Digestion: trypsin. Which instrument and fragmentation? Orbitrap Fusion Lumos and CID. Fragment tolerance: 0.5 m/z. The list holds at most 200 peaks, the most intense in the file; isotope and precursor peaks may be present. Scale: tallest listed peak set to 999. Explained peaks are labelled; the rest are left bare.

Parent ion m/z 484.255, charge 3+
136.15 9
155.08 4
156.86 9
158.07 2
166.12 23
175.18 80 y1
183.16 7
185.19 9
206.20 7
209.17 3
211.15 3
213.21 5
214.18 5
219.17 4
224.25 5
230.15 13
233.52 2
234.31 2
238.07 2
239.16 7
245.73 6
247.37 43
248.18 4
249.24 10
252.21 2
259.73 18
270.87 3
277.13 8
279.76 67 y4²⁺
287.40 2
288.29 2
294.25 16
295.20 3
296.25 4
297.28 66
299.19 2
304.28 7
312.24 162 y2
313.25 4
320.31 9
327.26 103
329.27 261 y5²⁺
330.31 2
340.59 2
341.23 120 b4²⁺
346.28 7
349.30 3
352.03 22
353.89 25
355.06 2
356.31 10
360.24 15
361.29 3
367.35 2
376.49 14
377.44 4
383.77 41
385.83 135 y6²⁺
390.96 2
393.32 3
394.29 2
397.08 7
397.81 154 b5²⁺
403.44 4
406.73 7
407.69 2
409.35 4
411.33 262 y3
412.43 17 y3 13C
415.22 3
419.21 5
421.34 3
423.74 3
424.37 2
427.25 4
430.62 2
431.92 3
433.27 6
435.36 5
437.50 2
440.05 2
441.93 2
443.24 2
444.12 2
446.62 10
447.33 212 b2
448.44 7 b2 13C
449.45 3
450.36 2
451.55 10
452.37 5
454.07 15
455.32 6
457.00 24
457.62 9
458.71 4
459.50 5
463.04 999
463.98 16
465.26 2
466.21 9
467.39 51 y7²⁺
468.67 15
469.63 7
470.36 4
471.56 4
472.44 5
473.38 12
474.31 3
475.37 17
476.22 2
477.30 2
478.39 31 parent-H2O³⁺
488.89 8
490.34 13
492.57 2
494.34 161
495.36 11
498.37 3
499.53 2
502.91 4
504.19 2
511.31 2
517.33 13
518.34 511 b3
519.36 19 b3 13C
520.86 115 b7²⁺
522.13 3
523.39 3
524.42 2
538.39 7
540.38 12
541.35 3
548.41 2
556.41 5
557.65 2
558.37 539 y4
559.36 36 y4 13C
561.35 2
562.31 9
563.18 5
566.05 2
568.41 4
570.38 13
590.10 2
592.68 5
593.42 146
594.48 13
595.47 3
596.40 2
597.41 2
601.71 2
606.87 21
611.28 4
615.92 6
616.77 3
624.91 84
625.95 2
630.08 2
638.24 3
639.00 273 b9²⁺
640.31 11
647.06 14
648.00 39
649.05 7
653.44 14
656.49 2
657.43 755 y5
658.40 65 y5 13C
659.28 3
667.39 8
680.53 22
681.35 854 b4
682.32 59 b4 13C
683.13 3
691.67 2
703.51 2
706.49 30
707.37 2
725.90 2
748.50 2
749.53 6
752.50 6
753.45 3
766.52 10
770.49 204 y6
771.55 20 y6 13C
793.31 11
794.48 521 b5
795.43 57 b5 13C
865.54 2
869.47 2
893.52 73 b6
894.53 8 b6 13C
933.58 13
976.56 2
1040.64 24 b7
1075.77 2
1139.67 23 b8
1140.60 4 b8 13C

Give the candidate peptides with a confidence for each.
[TMT6plex]-GC[Carbamidomethyl]AYIVM[Oxidation]VHR, probability 99%

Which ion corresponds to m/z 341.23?
m/z 341.23: b4²⁺, the first 4 residues (GCAY), charge 2+.

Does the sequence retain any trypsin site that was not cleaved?
No, none.

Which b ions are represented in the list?
b2, b3, b4, b5, b6, b7, b8 and b9.

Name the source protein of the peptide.
SR-related and CTD-associated factor 4 (SCAF4, O95104), residues 544 to 553.